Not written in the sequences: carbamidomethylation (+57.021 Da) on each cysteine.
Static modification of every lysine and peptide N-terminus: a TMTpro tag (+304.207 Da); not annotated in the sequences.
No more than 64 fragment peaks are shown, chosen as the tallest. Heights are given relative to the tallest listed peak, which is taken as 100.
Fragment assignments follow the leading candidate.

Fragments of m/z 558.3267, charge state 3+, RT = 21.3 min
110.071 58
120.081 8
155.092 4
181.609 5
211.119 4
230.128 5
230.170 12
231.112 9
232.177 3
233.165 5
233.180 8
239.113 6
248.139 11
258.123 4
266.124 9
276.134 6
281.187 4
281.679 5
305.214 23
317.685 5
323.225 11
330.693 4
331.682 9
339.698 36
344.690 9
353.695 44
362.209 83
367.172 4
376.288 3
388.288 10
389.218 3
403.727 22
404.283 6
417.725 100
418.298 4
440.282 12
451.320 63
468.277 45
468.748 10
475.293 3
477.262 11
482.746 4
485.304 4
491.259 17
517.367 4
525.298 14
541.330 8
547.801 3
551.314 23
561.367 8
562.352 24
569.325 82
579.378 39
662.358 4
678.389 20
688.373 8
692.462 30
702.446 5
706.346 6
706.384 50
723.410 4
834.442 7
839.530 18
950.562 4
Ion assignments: 451.320 = y1, 579.378 = y2, 692.462 = y3, 839.530 = y4, 468.277 = b1, 569.325 = b2, 706.384 = b3, 353.695 = b3++, 834.442 = b4, 417.725 = b4++, 491.259 = b5++, 547.801 = b6++, 561.367 = y2-H2O, 562.352 = y2-NH3, 281.679 = y2-NH3++, 950.562 = y5-NH3, 551.314 = b2-H2O, 688.373 = b3-H2O, 344.690 = b3-H2O++, 482.746 = b5-NH3++, 440.282 = a1, 541.330 = a2, 678.389 = a3, 211.119 = internal TH-CO, 239.113 = internal TH, 248.139 = internal QF-CO, 266.124 = internal HQ, 276.134 = internal QF, 367.172 = internal THQ, 389.218 = internal QFL, 110.071 = Imm-H, 120.081 = Imm-F, 305.214 = whole tag
Likeliest peptide: YTHQFLQK
How sure: confident, 99%
Also possible: none in contention
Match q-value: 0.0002
Source protein: Inositol 1,4,5-trisphosphate-gated calcium channel ITPR3 (ITPR3, Q14573)
Residues: 1227-1234
Taxon: Homo sapiens
Neutral mass: 1671.958 Da

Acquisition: The sample comes from Homo sapiens. The sample: material: Merkel cell carcinoma cells. Enzyme: trypsin. Instrument: Orbitrap Eclipse, HCD.